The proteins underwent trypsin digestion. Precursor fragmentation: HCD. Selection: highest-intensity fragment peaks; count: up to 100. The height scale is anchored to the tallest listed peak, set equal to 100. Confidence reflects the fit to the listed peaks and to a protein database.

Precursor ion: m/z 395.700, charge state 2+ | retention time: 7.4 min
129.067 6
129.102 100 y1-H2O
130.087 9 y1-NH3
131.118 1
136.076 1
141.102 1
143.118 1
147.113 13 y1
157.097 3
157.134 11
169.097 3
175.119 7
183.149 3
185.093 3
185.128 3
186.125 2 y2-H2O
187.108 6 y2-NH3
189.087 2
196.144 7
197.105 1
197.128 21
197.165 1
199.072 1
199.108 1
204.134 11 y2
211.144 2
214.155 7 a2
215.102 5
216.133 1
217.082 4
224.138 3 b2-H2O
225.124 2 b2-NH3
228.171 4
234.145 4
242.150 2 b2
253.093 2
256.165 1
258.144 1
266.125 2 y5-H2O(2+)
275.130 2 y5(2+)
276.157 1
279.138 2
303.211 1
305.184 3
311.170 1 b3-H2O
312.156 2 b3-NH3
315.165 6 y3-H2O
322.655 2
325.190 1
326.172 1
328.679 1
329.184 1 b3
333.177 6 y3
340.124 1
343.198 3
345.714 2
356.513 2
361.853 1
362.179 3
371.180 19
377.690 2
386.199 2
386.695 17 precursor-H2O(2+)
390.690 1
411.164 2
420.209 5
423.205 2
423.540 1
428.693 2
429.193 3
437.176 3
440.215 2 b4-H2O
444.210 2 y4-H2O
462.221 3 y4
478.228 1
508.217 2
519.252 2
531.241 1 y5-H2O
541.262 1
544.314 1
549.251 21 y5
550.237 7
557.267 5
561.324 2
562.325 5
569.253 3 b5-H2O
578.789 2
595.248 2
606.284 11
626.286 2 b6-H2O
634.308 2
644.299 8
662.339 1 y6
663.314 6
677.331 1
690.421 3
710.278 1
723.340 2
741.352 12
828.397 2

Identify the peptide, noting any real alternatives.
- QISEEGK [confident, 99%]

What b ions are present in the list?
b2 and b3.

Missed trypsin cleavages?
Missed cleavages: none.

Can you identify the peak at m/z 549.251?
m/z 549.251 is due to y5, that is, the last 5 residues (SEEGK), charge 1+.